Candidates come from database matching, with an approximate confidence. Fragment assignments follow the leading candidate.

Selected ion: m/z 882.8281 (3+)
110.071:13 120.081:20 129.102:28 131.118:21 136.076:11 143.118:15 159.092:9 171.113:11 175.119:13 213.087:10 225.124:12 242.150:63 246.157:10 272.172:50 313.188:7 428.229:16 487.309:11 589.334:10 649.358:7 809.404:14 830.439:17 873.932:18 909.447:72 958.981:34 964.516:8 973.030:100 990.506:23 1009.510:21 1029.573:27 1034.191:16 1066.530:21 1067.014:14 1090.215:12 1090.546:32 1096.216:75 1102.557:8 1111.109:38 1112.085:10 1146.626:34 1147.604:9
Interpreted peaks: 175.119 = y1, 487.309 = y4, 973.030 = y18++, 1029.573 = y19++, 1111.109 = y20++, 1146.626 = y21++, 171.113 = b2, 242.150 = b3, 589.334 = b6, 964.516 = y18-NH3++, 143.118 = a2, 428.229 = internal-DVRG, 136.076 = imm. Y
Suggested sequence: GIALAYLPAAYAKVGTELEIDVRGR
Chance of being right: 90%
Modifications: none | Theoretical neutral mass: 2645.4541 Da | Precursor mass error: +3.2 ppm | Bonds covered: 8 of 24 | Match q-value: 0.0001 | Taxon: Akkermansia muciniphila | Measured neutral mass: 2645.462 Da

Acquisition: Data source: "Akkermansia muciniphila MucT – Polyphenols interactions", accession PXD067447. Sample: Akkermansia muciniphila ATCC BAA-835. Recorded for this sample: strain: MucT (ATCC BAA-835); material: cells; medium: basal medium; treatment: vehicle control; time: 21 h. Digestion enzyme: trypsin. Instrument = Orbitrap Exploris 480; fragmentation = HCD.